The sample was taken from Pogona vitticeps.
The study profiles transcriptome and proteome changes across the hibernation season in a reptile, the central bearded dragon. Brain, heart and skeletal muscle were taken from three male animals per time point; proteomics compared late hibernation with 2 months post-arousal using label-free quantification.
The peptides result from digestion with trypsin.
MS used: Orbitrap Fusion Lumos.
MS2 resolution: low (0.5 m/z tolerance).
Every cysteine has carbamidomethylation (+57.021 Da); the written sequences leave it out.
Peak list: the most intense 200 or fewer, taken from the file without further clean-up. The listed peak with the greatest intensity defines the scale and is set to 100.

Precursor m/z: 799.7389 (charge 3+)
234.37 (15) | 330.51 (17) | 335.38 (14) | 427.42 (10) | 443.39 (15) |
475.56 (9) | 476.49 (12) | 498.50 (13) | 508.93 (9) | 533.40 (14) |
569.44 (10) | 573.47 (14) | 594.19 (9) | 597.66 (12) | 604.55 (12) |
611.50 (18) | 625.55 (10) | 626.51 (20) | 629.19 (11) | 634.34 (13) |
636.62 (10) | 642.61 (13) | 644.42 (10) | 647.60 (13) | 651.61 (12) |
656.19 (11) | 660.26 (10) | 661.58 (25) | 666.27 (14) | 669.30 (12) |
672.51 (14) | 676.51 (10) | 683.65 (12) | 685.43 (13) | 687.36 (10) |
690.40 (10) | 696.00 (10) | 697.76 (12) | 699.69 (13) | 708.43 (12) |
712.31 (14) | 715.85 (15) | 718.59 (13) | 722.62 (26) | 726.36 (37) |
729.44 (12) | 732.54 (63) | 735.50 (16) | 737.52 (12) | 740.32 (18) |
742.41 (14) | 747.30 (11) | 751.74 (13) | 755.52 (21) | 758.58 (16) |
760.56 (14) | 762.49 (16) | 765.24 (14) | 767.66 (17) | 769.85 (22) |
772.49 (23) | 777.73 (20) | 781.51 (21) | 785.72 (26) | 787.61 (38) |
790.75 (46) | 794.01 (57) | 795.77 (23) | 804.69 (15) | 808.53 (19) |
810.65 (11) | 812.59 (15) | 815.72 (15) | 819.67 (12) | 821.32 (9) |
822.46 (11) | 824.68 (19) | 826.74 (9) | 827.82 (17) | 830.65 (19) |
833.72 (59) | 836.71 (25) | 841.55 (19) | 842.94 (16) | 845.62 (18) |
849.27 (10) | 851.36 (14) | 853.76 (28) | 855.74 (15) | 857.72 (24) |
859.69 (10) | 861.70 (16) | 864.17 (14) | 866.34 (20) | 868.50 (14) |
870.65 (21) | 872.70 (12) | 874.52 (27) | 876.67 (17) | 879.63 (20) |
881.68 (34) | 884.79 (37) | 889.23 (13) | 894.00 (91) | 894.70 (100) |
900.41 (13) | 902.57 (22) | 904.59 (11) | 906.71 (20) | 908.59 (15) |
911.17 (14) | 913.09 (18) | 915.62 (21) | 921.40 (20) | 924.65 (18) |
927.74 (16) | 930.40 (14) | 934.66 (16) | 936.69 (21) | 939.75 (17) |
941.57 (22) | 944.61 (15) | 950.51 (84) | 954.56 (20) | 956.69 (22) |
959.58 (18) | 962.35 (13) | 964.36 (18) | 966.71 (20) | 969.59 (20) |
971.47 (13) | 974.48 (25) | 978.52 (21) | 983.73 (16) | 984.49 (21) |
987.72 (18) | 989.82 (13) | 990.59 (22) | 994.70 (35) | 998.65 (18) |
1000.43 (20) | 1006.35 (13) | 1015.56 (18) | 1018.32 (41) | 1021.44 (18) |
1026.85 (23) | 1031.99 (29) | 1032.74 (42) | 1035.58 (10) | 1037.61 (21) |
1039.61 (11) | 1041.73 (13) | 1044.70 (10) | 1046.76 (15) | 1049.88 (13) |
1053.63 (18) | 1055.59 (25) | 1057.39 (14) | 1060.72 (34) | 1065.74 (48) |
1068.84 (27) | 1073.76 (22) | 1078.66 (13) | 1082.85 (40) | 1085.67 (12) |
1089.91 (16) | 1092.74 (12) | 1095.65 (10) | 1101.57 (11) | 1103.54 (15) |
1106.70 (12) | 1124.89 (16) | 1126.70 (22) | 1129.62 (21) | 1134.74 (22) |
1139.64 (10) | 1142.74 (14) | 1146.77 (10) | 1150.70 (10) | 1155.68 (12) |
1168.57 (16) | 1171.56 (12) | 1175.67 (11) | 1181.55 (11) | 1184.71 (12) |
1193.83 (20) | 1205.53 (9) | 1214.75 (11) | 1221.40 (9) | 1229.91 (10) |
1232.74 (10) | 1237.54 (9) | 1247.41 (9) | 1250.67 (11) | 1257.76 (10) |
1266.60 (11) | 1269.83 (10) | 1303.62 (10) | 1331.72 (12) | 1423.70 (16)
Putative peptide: AREIFDSRGNPTVEVDLYTSK
Probability correct: 0.99
Modified residues: none
Theoretical neutral mass: 2396.1972 Da
Precursor mass error: -1.0 ppm
Share of listed intensity explained: 18%
Bonds covered: 12 of 20
Protein: phosphopyruvate hydratase (LOC110073260, A0A6J0SSP7)
Position in protein: 47-67
Species: Pogona vitticeps
Measured neutral mass: 2396.195 Da
Residues whose order the peaks leave open: A1-R2, E3-D6, R8-G9, P11-T12, E14-V15, S20-K21
Peak assignments: y2 (234.37); y3 (335.38); y4 (498.50); y5 (611.50); y11^2+ (626.51); y12^2+ (683.65); y6 (726.36); b6 (732.54); prec-18^3+ (794.01); b7 (819.67); y15^2+ (833.72); b15^2+ (836.71); b16^2+ (894.00); b17^2+ (950.51); y8 (954.56); b9 (1032.74); y9 (1053.63); b19^2+ (1082.85); y19^2+ (1085.67); b10 (1146.77)